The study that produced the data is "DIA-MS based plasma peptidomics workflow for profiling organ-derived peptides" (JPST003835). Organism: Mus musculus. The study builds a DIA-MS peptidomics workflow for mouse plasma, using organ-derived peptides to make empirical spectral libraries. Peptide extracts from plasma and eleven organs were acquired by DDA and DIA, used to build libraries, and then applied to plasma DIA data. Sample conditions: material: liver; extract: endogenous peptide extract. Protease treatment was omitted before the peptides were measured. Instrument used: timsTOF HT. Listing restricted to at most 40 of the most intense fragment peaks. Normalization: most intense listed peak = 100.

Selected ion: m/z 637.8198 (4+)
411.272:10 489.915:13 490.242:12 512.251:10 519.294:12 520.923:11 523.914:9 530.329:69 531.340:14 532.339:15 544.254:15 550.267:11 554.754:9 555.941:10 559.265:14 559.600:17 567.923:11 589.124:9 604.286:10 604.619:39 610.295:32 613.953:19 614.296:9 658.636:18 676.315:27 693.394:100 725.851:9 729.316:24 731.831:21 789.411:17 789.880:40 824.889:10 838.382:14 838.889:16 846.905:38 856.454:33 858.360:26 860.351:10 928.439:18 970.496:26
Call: [Acetyl]-AASRDADEIHKDVQNYYGNVLK
Estimated probability: 99%
Other candidates: none found
Mods: acetylation on the N-terminus
Molecular formula: C110H170N32O38
Explained intensity: 61%
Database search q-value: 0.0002
Protein's organism: Mus musculus
Neutral mass: 2547.250 Da
Fragment annotation: 693.394 is y6+ | 530.329 is y5+ | 789.880 is b14++ | 846.905 is b15++ | 856.454 is y7+ | 610.295 is b11-NH3++ | 676.315 is b12++ | 858.360 is b8+ | 970.496 is y8+ | 729.316 is b7+ | 928.439 is b16++ | 789.411 is y13++ | 838.889 is b15-NH3++ isotope | 838.382 is b15-NH3++ | 554.754 is b10++ | 725.851 is b13++ | 614.296 is b6+